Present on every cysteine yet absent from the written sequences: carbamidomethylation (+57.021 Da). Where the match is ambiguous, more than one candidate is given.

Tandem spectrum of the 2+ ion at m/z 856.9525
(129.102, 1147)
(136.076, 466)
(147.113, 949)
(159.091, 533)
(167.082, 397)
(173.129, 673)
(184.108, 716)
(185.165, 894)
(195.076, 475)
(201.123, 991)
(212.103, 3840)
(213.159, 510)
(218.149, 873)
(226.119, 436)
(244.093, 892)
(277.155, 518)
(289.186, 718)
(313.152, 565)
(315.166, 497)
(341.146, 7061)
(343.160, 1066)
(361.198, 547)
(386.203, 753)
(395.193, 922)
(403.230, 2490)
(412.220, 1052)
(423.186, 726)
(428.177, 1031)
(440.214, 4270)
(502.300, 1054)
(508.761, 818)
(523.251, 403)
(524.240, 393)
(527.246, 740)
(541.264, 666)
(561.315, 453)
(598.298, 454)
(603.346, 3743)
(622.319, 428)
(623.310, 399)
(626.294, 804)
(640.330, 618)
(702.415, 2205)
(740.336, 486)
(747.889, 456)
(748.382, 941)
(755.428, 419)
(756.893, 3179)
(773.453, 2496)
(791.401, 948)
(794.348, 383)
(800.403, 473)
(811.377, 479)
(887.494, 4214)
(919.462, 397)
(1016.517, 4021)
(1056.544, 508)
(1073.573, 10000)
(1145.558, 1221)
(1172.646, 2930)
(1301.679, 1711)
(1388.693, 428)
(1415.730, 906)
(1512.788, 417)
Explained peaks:
m/z 147.113: y1
m/z 218.149: y2
m/z 289.186: y3
m/z 403.230: y4
m/z 502.300: y5
m/z 603.346: y6
m/z 702.415: y7
m/z 773.453: y8
m/z 887.494: y9
m/z 1073.573: y10
m/z 1172.646: y11
m/z 1301.679: y12
m/z 1415.730: y13
m/z 1512.788: y14
m/z 756.893: y14++
m/z 800.403: y15++
m/z 201.123: b2
m/z 412.220: b4
m/z 541.264: b5
m/z 640.330: b6
m/z 129.102: y1-H2O
m/z 386.203: y4-NH3
m/z 1056.544: y10-NH3
m/z 747.889: y14-H2O++
m/z 748.382: y14-NH3++
m/z 791.401: y15-H2O++
m/z 395.193: b4-NH3
m/z 523.251: b5-H2O
m/z 524.240: b5-NH3
m/z 622.319: b6-H2O
m/z 623.310: b6-NH3
m/z 173.129: a2
m/z 184.108: internal-PN-CO
m/z 212.103: internal-PN
m/z 244.093: internal-NE
m/z 315.166: internal-TVN
m/z 341.146: internal-PNE
m/z 343.160: internal-NEV
m/z 428.177: internal-SPNE
m/z 440.214: internal-PNEV
m/z 626.294: internal-PNEVW
m/z 740.336: internal-PNEVWN
m/z 159.091: Imm-W
Sequences that fit:
1. LSPNEVWNAVTVNAAK, confident
Calculated mass: 1711.8893 Da | Intensity explained: 82% | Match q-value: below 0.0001

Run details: The analysed material came from Staphylococcus aureus. Recorded for this sample: material: cytoplasmic proteins; method: label-free nanoLC-MS/MS. The protease used was trypsin.